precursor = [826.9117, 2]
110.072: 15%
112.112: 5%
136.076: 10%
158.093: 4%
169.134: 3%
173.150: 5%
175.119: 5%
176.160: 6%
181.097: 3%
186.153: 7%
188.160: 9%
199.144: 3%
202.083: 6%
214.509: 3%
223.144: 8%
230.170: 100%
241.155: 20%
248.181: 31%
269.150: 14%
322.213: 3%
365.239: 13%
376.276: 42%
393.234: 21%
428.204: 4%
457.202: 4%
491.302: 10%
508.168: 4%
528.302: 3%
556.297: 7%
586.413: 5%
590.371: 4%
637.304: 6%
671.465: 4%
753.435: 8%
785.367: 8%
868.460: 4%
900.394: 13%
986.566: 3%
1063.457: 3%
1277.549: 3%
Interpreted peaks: 376.276 is y1 +K[+229.1629], 491.302 is y2 +D, 590.371 is y3 +V, 753.435 is y4 +Y, 868.460 is y5 +D, 393.234 is b1 +[+229.1629]-Y, 556.297 is b2 +Y, 785.367 is b5 +GGN[+0.9840], 900.394 is b6 +D, 1063.457 is b7 +Y, 1277.549 is b9 +VD, 365.239 is a1, 528.302 is a2, 136.076 is immonium Y, 230.170 is whole tag
Proposed sequence: [+229.1629]-YYGGN[+0.9840]DYVDK[+229.1629] (confidence 95%)
Mods: a TMT 6/10/11-plex tag on the N-terminus, deamidation on N5 and a TMT 6/10/11-plex tag on K10 | Elemental formula: C70[13C]8H111N13[15N]2O24 | Monoisotopic mass: 1651.8135 Da | Share of listed intensity explained: 58% | From protein: Serine hydroxymethyltransferase (SHMT, Q8I566) | Position in protein: 63-72 | Protein's organism: Plasmodium falciparum | Neutral mass: 1651.809 Da | Order taken from the database: G3-N5

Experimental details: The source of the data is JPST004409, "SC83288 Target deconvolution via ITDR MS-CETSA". Sample species: Plasmodium falciparum. Recorded for this sample: run type: fraction series; material: live cells; treatment: SC83288 dose series and vehicle (DMSO); thermal challenge temperature: 37 °C; TMT channels: 10-point SC83288 concentration range and DMSO; fraction: 8. Proteins were subjected to digestion with trypsin. Instrument used: Q Exactive. Fragmentation used: HCD.